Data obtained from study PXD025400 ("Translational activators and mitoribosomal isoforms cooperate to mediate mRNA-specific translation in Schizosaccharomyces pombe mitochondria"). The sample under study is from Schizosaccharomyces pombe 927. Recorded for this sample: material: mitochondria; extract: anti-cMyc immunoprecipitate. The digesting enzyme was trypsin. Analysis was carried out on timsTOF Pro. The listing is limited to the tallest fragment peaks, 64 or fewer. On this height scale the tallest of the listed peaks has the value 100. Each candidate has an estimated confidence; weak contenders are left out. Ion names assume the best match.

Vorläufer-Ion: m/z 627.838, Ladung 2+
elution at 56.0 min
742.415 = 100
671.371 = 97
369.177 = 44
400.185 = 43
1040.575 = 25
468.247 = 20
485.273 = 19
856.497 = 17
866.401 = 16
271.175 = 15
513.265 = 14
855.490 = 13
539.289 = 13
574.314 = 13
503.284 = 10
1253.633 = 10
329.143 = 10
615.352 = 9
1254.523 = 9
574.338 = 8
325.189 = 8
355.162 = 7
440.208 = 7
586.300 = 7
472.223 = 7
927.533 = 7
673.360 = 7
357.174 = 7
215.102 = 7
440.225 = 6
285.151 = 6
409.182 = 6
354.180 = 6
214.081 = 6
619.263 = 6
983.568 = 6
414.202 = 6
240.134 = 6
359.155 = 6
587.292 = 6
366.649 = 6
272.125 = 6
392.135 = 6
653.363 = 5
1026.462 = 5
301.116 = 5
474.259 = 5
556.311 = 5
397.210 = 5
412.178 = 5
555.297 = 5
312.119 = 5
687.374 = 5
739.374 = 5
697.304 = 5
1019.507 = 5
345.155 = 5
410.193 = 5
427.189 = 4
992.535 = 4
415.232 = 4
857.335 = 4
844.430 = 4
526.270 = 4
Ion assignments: {"215.10": "b2", "240.13": "internal APA", "272.13": "b3", "329.14": "b4", "357.17": "internal AEVG", "369.18": "internal PAAE", "400.19": "b5", "468.25": "internal PAAEV", "485.27": "y5-H2O", "503.28": "y5", "513.27": "b6", "556.31": "y6-H2O", "574.31": "y6", "653.36": "y7-H2O", "671.37": "y7", "742.42": "y8", "855.49": "y9", "983.57": "y11", "1040.58": "y12"}
Best hit: DVGGAIAPAAEVGK [0.99]
Molecular formula: C54H91N15O19
Monoisotopic mass: 1253.6616 Da
Bonds covered: 8 of 13
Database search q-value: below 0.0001
Protein match: V-type proton ATPase subunit D (vma8, O59823)
Location: 237-250
Taxon: Schizosaccharomyces pombe
Order not shown by the fragments: D1-V2, A10-K14